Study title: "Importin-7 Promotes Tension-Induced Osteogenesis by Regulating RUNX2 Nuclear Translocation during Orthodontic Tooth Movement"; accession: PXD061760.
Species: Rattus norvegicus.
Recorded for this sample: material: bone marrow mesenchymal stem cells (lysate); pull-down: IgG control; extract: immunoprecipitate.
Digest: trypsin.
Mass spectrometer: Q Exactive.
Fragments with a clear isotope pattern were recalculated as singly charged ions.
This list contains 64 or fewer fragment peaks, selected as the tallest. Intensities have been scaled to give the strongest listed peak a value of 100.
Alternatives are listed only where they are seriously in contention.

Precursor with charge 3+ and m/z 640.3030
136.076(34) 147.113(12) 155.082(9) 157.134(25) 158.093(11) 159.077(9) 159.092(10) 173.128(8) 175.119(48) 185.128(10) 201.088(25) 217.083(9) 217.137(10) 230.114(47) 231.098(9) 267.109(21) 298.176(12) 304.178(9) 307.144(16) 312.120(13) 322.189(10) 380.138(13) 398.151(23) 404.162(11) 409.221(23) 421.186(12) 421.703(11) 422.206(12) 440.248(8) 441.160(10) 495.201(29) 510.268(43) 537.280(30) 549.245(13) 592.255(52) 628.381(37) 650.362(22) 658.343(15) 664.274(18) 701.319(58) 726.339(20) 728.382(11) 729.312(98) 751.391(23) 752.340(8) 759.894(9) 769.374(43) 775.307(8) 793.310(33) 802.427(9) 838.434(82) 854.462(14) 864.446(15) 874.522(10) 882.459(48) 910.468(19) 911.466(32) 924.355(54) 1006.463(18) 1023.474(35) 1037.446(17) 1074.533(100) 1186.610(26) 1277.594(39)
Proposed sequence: [Delta:H(2)C(2)]-KLEEDQIIMEDQNC[Carbamidomethyl]K
Estimated confidence: 75%
Precursor neutral mass: 1917.887 Da
Fragment assignments: y1 at 147.113 | y2 at 307.144 | y3 at 421.186 | y4 at 549.245 | y5 at 664.274 | y6 at 793.310 | y7 at 924.355 | y8 at 1037.446 | b6 at 769.374 | b7 at 882.459 | y3-NH3 at 404.162 | y6-H2O at 775.307 | b6-NH3 at 752.340 | b7-H2O at 864.446 | a7 at 854.462